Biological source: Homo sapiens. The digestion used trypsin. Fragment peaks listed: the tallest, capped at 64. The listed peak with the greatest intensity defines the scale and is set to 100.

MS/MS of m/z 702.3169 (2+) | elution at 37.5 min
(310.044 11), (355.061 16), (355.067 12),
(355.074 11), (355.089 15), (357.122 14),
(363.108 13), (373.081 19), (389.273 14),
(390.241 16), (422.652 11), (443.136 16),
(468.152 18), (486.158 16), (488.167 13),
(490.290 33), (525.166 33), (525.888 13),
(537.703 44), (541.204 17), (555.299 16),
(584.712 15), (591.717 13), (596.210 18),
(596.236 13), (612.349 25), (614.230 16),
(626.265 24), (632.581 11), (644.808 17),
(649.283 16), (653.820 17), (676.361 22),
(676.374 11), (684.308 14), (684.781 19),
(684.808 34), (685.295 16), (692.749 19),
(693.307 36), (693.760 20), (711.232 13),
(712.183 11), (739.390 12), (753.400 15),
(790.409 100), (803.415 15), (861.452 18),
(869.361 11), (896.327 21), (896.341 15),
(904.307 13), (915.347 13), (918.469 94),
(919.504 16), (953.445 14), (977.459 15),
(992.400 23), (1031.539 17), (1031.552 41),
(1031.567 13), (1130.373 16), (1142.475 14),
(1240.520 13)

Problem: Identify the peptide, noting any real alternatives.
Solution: EY(+79.97)LGANWTLEK (99%)

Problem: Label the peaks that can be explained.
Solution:
355.067,b2-H2O
373.081,b2
468.152,b3-H2O
486.158,b3
490.290,y4
525.166,b4-H2O
596.210,b5-H2O
614.230,b5
676.361,y5
693.307,prec-H2O²⁺
711.232,b6-NH3
790.409,y6
861.452,y7
896.327,b7-H2O
918.469,y8
1031.552,y9

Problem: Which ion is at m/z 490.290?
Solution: m/z 490.290 is y4: the last 4 residues (TLEK), charge 1+.

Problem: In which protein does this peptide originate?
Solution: Nuclear pore complex protein Nup107 (NUP107, P57740), residues 481 to 491.